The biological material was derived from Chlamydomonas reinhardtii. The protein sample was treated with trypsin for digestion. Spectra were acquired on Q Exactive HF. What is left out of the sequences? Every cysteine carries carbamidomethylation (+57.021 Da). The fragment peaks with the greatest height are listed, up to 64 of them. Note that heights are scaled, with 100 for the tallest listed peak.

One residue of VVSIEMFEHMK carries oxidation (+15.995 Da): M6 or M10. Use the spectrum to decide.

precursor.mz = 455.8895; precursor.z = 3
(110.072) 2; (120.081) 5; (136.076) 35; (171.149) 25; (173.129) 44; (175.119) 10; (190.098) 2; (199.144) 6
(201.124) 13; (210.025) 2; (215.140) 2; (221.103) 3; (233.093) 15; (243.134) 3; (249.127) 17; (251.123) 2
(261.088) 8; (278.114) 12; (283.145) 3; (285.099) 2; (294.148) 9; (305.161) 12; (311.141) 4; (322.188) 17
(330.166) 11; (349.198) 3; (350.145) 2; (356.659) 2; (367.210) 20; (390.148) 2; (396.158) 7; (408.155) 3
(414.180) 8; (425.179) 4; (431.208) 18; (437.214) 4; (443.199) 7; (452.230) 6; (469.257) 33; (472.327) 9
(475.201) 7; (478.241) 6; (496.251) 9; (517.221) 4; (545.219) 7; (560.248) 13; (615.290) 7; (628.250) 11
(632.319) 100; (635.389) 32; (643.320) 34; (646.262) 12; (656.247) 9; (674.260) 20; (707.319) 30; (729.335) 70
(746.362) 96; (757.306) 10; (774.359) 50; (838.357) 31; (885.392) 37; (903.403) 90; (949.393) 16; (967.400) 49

Answer: M10 (VVSIEMFEHM[Oxidation]K). The evidence from y3 at 431.208, y4 at 560.248 and y5 at 707.319 fits M10 and not M6.

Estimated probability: 99%
Assigned peaks: 110.072: imm. H | 120.081: imm. F | 171.149: a2 | 199.144: b2 | 294.148: y2 | 367.210: y3-CH4SO | 414.180: y3-NH3 | 431.208: y3 | 475.201: y7-H2O++ | 496.251: y4-CH4SO | 560.248: y4 | 643.320: y5-CH4SO | 707.319: y5 | 774.359: y6-CH4SO | 838.357: y6 | 903.403: y7-CH4SO | 949.393: y7-H2O | 967.400: y7